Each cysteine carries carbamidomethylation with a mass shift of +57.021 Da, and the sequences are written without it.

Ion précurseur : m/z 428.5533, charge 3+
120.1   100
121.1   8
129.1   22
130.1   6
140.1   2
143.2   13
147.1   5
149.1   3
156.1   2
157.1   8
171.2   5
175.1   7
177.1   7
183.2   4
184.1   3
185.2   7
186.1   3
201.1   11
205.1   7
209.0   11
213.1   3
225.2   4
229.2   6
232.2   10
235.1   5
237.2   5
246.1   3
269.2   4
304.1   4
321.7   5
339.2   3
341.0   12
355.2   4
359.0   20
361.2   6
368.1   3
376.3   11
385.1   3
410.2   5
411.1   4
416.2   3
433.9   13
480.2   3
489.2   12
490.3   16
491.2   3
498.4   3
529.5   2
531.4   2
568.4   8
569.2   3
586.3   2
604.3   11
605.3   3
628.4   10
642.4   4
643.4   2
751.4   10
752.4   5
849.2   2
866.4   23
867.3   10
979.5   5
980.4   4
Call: (ac)-M(ox)DIIS(ph)VALKR
How sure: very strong, 99%
PTMs: acetylation on the N-terminus, oxidation on M1 and phosphorylation on S5
Chemical formula: C52H95N14O19PS
Calculated mass: 1282.6356 Da
Explained intensity: 20%
Backbone bonds with an ion: 6 of 9
Interpreted peaks: y1-18 (157.1), y1 (175.1), y3(2+) (209.0), y3 (416.2), y7(2+) (433.9), y8(2+) (490.3), b4 (531.4), y5 (586.3), y7 (866.4), y7 13C (867.3), y8 (979.5), y8 13C (980.4)

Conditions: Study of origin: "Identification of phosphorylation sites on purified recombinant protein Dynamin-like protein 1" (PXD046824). Species sampled: Homo sapiens. SDS-PAGE gel bands reduced (TCEP), alkylated (iodoacetamide), in-gel trypsin digested; nanoAcquity UPLC on CSH C18, 60 min gradient; Orbitrap Fusion top-speed DDA, Orbitrap MS1 at 240,000, HCD with ion trap MS/MS. Experimental condition: material: purified recombinant Drp1 protein; extract: in-gel trypsin digest. Recorded on Orbitrap Fusion. The fragment scans are low resolution (about ±0.5 m/z).